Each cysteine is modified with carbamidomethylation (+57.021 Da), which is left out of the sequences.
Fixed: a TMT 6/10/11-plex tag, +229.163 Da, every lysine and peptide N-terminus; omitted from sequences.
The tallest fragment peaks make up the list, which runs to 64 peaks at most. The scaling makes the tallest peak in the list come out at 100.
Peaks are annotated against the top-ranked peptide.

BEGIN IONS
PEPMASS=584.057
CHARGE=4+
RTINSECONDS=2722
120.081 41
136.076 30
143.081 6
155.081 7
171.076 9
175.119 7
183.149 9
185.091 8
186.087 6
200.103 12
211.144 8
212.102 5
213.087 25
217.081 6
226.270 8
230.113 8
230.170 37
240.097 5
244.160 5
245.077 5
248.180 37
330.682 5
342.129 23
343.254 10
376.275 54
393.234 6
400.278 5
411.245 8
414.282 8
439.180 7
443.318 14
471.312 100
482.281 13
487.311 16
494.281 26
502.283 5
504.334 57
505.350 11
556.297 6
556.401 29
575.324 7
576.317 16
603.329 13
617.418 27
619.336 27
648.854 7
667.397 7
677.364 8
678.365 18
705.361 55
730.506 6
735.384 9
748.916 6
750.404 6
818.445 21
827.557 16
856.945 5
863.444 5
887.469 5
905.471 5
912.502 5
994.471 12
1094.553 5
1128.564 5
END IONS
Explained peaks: 120.08 is Imm-F | 136.08 is Imm-Y | 230.17 is whole tag | 244.16 is y_2-NH3^2+ | 376.28 is y_1 | 487.31 is y_2-NH3 | 502.28 is b_3 | 504.33 is y_2 | 603.33 is b_4 | 667.40 is y_3 | 750.40 is b_5 | 856.95 is y_13-H2O^2+ | 912.50 is y_6 | 994.47 is b_7
Suggested sequence: NASTFEDVTQVSSAYQK
Certainty: 99%
PTMs: only the fixed ones | Formula: C96[13C]8H163N23[15N]2O35 | Theoretical neutral mass: 2332.1953 Da | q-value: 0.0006

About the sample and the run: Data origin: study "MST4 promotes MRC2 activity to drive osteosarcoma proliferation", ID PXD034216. Species sampled: Homo sapiens. The sample: strain: SaOS-2; material: osteosarcoma cells; tmt mix: MST4 overexpression and empty vector control, three replicates each. The peptides result from digestion with trypsin. How were the spectra acquired? On Orbitrap Fusion, using HCD.